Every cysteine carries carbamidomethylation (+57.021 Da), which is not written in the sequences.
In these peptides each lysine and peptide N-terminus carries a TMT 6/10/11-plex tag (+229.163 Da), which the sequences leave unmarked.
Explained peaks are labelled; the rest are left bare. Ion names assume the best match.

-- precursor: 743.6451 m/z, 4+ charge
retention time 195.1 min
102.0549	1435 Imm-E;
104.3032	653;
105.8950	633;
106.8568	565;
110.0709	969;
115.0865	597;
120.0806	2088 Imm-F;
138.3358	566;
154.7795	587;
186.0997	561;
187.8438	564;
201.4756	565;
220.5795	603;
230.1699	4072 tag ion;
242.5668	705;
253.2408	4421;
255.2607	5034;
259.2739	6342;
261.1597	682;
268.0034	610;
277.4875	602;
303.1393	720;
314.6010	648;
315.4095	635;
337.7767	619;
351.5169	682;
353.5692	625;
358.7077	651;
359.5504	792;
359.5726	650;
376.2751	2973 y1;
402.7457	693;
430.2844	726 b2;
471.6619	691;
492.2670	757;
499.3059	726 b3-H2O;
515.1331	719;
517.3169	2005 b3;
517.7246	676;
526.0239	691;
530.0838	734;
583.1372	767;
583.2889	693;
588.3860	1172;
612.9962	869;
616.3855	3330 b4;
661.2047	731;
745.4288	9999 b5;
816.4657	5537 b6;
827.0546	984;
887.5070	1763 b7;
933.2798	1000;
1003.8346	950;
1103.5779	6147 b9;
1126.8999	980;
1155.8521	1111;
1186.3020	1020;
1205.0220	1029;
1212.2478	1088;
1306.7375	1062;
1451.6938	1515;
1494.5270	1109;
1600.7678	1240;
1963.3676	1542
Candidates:
1. SISVEAATDIFMGLDDNKDDK (0.90)
Modified residues: only the fixed ones
Molecular formula: C120[13C]12H214N27[15N]3O44S
Share of listed intensity explained: 43%
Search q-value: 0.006
Species: Mytilus galloprovincialis

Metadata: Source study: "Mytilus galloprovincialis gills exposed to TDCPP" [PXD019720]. The sample comes from Mytilus galloprovincialis. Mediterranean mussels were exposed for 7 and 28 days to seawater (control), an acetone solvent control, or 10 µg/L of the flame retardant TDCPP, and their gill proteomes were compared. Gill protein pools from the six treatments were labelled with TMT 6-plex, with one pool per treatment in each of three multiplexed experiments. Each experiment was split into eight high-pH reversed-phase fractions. Recorded for this sample: run type: fraction series; material: gills; mixed conditions: control, solvent control (acetone) and TDCPP 10 µg/L at 7 and 28 days; extract: high pH reversed-phase peptide fraction; fraction: fraction 5. The peptides come from proteins digested with trypsin. Acquired on LTQ Orbitrap Elite.